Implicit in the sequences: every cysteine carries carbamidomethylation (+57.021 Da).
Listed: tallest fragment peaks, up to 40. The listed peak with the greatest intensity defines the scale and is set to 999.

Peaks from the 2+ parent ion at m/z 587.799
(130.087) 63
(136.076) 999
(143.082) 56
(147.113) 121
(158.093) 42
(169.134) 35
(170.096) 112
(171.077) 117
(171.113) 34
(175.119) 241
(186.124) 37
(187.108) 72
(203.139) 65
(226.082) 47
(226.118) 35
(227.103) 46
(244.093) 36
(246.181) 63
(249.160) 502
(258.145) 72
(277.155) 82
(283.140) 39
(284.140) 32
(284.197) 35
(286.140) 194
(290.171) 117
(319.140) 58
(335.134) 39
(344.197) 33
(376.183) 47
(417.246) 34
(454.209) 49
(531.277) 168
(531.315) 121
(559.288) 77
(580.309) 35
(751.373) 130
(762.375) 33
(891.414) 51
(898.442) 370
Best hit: YIFGNYIER
Estimated confidence: 99%
Other possibilities: nothing close
Calculated mass: 1173.5819 Da | Explained intensity: 56% | From protein: Inter-alpha-trypsin inhibitor heavy chain H3 (ITIH3, F7AE68) | Protein's organism: Equus caballus | Observed mass: 1173.583 Da | Order not shown by the fragments: Y1-I2, G4-N5, I7-E8
Ion assignments:
imm(Y)	136.076
y1-NH3	158.093
y1	175.119
a2	249.160
b2	277.155
FGN internal	319.140
GNY internal	335.134
y3	417.246
y4	580.309
y6	751.373
y7	898.442

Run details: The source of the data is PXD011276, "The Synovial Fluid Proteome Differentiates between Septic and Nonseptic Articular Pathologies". The sample comes from Equus caballus. Sample conditions: material: synovial fluid; health: healthy; collection: post mortem, abattoir; extract: ProteoMiner low-abundance protein enrichment, on-bead tryptic digest. Digestion protease: trypsin. Data acquired on Q Exactive.